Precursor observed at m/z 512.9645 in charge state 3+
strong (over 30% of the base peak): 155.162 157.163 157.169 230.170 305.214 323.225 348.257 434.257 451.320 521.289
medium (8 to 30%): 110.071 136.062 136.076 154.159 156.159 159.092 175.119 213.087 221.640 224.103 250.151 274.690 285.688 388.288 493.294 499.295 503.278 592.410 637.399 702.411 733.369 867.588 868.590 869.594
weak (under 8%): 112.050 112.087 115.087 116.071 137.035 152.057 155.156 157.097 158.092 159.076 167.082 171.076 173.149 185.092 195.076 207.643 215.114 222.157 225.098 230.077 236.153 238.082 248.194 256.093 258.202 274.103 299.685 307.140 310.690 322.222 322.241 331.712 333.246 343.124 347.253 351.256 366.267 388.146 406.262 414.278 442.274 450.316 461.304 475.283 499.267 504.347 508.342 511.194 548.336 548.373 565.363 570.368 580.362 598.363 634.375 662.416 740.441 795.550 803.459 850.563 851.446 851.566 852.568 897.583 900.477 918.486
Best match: (+304.21)-HGVYNPNK(+304.21)
Probability: 98%
Close rivals: none
Chemical formula: C57[13C]14H111N15[15N]4O18
Monoisotopic mass: 1535.8706 Da
Bond coverage: 6 of 7
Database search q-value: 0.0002
From protein: Malate dehydrogenase, mitochondrial (MDH2, P40926)
Identified fragments: 110.07 (imm(H)) | 136.08 (imm(Y)) | 221.64 (b1(2+)) | 250.15 (b2(2+)) | 299.69 (b3(2+)) | 305.21 (whole tag) | 331.71 (y3(2+)) | 414.28 (a1) | 442.27 (b1) | 451.32 (y1) | 499.30 (b2) | 548.34 (y2-NH3) | 565.36 (y2) | 570.37 (a3) | 598.36 (b3) | 662.42 (y3)

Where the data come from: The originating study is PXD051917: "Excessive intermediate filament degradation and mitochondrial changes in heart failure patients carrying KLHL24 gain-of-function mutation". Species: Homo sapiens. The protease used was trypsin. MS2 spectra: HCD, acquired on Orbitrap Exploris 480.